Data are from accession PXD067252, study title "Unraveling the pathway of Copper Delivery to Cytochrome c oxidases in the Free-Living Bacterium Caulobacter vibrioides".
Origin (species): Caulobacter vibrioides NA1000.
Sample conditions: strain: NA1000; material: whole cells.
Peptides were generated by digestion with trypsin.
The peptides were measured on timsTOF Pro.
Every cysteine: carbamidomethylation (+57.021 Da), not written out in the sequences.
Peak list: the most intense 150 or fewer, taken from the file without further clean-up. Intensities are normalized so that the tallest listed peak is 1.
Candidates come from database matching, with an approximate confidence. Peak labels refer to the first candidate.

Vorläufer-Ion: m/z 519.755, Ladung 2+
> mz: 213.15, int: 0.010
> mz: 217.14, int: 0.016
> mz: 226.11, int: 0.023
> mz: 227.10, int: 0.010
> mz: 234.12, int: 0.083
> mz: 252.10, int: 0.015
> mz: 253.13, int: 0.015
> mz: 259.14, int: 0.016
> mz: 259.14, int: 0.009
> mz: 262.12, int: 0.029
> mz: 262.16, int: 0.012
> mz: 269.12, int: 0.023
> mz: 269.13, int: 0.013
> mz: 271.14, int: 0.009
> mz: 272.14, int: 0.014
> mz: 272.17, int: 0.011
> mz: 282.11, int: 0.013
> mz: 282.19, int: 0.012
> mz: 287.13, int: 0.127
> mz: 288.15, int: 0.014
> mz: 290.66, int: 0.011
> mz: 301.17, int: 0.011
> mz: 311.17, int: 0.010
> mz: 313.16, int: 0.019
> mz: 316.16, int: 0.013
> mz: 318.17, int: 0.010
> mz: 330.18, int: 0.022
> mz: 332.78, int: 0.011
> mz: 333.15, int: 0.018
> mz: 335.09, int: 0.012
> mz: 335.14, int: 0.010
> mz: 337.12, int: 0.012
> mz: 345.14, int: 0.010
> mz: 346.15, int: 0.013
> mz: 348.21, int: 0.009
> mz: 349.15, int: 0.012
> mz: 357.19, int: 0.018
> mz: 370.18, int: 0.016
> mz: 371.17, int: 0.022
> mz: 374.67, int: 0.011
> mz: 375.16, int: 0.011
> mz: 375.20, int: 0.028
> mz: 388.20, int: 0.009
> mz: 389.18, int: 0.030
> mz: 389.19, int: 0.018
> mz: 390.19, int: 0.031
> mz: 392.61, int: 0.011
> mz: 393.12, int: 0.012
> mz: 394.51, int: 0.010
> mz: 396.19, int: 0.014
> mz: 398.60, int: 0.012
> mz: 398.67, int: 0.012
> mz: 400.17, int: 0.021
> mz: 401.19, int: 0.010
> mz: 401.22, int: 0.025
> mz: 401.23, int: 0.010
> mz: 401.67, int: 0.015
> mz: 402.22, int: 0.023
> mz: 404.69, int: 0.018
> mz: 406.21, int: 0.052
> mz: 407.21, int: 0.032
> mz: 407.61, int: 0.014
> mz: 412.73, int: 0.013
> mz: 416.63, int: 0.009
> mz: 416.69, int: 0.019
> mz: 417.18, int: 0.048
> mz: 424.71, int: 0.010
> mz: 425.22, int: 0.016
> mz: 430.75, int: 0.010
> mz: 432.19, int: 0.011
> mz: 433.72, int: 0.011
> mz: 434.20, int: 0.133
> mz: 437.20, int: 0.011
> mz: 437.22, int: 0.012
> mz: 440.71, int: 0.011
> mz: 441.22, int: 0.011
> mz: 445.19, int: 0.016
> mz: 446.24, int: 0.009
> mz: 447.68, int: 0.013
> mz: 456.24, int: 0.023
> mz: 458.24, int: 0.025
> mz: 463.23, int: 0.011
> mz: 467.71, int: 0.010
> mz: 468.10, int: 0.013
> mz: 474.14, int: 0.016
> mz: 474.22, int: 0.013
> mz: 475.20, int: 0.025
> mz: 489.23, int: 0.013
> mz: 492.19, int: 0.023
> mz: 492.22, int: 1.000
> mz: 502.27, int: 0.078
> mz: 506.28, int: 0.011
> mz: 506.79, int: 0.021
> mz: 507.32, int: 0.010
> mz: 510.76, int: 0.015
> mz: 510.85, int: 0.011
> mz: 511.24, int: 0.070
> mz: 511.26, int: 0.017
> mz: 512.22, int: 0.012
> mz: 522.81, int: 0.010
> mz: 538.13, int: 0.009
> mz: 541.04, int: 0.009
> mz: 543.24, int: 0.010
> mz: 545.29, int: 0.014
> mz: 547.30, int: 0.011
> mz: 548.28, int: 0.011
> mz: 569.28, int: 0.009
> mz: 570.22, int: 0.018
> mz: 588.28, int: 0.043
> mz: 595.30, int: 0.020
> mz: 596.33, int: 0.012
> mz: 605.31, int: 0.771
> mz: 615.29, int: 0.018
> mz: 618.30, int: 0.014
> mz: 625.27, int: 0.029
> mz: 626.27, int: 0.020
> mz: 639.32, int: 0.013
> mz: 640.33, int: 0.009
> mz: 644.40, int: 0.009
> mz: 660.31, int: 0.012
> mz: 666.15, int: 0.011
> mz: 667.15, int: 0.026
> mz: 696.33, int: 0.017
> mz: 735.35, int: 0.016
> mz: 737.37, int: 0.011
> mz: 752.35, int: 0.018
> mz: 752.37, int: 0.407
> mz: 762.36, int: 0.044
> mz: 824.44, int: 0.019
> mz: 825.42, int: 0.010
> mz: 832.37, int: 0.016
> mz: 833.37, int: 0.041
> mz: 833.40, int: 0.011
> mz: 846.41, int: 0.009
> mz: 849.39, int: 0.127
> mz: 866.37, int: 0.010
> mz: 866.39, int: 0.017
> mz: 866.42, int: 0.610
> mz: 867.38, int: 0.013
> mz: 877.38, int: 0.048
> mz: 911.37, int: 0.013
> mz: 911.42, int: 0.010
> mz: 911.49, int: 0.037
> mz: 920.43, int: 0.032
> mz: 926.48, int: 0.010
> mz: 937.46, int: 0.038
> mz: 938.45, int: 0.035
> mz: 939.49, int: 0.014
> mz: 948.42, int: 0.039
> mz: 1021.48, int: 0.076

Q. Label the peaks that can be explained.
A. y4 = 492.22 | y5 +I = 605.31 | y6 +F = 752.37 | y7 +N = 866.42 | y7^2 = 433.72 | y8 +A = 937.46 | b3 +TAN = 287.13 | b4 +F = 434.20 | b7 +IGM = 735.35 | y4-NH3 = 475.20 | y5-NH3 = 588.28 | y7-NH3 = 849.39 | y7-H2O^2 = 424.71 | y8-NH3 = 920.43 | b3-H2O = 269.13 | b4-NH3 = 417.18 | a3 = 259.14 | a4 = 406.21 | prec-NH3^2 = 511.24 | internal-NF-CO = 234.12 | internal-NF = 262.12 | internal-NFI = 375.20 | y8 13C = 938.45

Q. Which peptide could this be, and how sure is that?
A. TANFIGMER, probability 99%

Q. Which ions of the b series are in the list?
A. b3, b4 and b7.

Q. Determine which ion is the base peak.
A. It is y4 at m/z 492.22: the last 4 residues (GMER), charge 1+.